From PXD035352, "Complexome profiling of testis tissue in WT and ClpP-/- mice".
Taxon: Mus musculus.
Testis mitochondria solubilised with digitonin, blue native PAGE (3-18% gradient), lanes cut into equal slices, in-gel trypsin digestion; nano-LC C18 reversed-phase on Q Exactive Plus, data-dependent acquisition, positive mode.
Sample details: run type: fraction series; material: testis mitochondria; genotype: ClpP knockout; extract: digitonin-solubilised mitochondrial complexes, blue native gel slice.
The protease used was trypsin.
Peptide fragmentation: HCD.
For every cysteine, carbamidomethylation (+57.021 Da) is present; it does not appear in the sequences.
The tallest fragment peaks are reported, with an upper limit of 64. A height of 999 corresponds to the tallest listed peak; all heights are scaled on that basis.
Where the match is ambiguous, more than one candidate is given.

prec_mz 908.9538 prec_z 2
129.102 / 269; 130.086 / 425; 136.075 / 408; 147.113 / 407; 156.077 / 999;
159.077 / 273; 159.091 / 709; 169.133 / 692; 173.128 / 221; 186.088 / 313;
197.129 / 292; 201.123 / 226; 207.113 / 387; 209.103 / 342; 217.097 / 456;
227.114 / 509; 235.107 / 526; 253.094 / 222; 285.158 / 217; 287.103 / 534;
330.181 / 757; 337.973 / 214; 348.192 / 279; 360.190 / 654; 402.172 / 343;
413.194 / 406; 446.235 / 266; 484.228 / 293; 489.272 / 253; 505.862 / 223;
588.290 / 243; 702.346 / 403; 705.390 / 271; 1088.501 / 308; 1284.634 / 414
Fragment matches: 156.077 [y1 +H]; 227.114 [y2 +A]; 413.194 [y3 +W]; 484.228 [y4 +A]; 1088.501 [y9]; 1284.634 [y11 +PV]; 235.107 [b2 +FS]; 348.192 [b3 +I]; 209.103 [y2-H2O]; 217.097 [b2-H2O]; 330.181 [b3-H2O]; 207.113 [a2]; 169.133 [PV-CO internal]; 173.128 [SI-CO internal]; 186.088 [AN internal]; 197.129 [PV internal]; 201.123 [SI internal]; 360.190 [PVY internal]; 702.346 [PVYVEN internal]; 136.075 [Y immonium]; 159.091 [W immonium]
Best match: FSIANPVYVENVAWAH
P(correct): 0.99
Mods: none | Molecular formula: C86H121N21O23 | Calculated mass: 1815.8944 Da | Intensity explained: 70% | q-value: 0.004 | Protein: 3 beta-hydroxysteroid dehydrogenase/Delta 5-->4-isomerase type 1 (Hsd3b1, P24815) | Position in protein: 218-233 | Precursor neutral mass: 1815.893 Da | Residues the ladder does not order: F1-S2, A4-N5, P6-V7, Y8-V12